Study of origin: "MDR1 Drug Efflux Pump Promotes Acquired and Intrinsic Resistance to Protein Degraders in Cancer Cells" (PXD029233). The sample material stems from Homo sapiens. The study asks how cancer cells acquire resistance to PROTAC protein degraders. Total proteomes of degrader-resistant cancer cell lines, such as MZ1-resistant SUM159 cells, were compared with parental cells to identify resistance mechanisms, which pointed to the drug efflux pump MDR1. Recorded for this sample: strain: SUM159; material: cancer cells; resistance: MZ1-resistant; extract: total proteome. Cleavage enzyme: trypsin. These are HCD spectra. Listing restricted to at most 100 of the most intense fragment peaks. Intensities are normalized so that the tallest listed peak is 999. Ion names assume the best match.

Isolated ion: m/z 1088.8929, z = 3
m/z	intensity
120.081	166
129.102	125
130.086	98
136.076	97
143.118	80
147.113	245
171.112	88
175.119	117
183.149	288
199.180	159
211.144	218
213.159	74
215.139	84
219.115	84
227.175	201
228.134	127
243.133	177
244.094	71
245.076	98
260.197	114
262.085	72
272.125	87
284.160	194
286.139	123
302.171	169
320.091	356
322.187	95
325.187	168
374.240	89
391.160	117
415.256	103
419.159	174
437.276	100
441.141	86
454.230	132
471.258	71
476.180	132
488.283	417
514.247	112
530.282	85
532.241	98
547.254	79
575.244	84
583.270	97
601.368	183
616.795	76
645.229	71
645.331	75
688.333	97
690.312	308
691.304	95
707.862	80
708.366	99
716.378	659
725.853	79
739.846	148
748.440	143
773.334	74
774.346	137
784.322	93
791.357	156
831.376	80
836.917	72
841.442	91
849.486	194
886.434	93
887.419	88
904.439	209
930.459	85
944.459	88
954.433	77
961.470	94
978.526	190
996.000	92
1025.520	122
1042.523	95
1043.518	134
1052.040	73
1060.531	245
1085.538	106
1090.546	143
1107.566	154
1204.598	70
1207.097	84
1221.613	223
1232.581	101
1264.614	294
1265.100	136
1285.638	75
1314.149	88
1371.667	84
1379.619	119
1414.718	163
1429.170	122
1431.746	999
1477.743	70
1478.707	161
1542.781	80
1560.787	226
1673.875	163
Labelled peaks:
120.08	Imm-F
129.10	y1-H2O
130.09	y1-NH3
143.12	int IG-CO
147.11	y1
171.11	int IG
183.15	int PL-CO
199.18	int LL-CO
211.14	int PL
213.16	int VL
215.14	int LE-CO
227.18	int LL
228.13	int LN
243.13	int LE
244.09	int NE
260.20	y2
262.09	int NM(+15.99)
272.13	int VGD
284.16	b3-H2O
302.17	b3
320.09	int GDM(+15.99)
325.19	int PLN
374.24	y3
415.26	b4
419.16	int VGDM(+15.99)
454.23	int EPLN
471.26	y4-NH3
488.28	y4
530.28	b5
583.27	int PLNEE
601.37	y5
707.86	y12-NH3++
708.37	y12-NH3++ isotope
716.38	y12++
748.44	y6
791.36	b7
849.49	y7
886.43	b8-H2O
887.42	b8-NH3
904.44	b8
961.47	b9
978.53	y8
1042.52	b10-H2O
1043.52	b10-NH3
1060.53	b10
1090.55	y9-NH3
1107.57	y9
1204.60	y10-NH3
1221.61	y10
1232.58	b12
1379.62	b13
1414.72	y12-NH3
1431.75	y12
1542.78	y13-H2O
1560.79	y13
1673.88	y14
Peptide matches: {"TSLLDNM(+15.99)IGVGDM(+15.99)VLLEPLNEETFINNLK": "90%"}
Modifications: oxidation on M7 and oxidation on M13 | Theoretical neutral mass: 3263.6305 Da | Precursor mass error: +8.1 ppm | Backbone bonds with an ion: 22 of 28 | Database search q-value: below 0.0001 | Source protein: Unconventional myosin-Ib (MYO1B, O43795) | Protein positions: 8-36 | Measured neutral mass: 3263.657 Da | Stretches of unproven order: T1-L3, N6-M7, G11-D12, V14-L15, P18-L19